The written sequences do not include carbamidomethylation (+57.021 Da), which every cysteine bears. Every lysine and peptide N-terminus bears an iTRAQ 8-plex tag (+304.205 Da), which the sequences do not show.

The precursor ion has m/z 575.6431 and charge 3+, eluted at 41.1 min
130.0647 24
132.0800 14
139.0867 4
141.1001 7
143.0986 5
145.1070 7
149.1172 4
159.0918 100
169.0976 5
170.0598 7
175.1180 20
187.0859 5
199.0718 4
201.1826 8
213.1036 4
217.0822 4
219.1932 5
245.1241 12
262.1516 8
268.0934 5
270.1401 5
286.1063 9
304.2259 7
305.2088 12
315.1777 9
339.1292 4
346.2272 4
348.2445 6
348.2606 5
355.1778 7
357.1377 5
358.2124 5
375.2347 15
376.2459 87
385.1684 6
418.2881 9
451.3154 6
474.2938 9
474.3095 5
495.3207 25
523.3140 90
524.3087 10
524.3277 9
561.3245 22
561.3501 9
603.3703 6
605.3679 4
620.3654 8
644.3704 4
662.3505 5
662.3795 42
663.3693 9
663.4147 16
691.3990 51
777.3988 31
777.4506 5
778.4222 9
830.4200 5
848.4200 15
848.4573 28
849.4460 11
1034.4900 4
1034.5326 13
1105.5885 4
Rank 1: AFPAWADTSVLSR
Estimated confidence: firm, 99%
Calculated mass: 1723.9200 Da | Precursor mass error: -7.3 ppm | Protein: methylmalonate-semialdehyde dehydrogenase (CoA acylating) (ALDH6A1, A0ABI8AAA9) | Taxon: Felis catus | Precursor neutral mass: 1723.907 Da
Peaks accounted for: 141.1001 (internal PA-CO), 159.0918 (immonium W), 169.0976 (internal PA), 175.1180 (y1), 199.0718 (internal DT-H2O), 217.0822 (internal DT), 245.1241 (y2-NH3), 262.1516 (y2), 305.2088 (tag ion), 348.2606 (a1), 358.2124 (y3-NH3), 375.2347 (y3), 376.2459 (b1), 474.3095 (y4), 495.3207 (a2), 523.3140 (b2), 561.3245 (y5), 620.3654 (b3), 644.3704 (y6-H2O), 662.3795 (y6), 691.3990 (b4), 777.3988 (y7), 830.4200 (y8-H2O), 848.4573 (y8), 1034.5326 (y9)

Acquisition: This one is from Felis catus. Cleaved with trypsin. Spectrometer: TripleTOF 5600.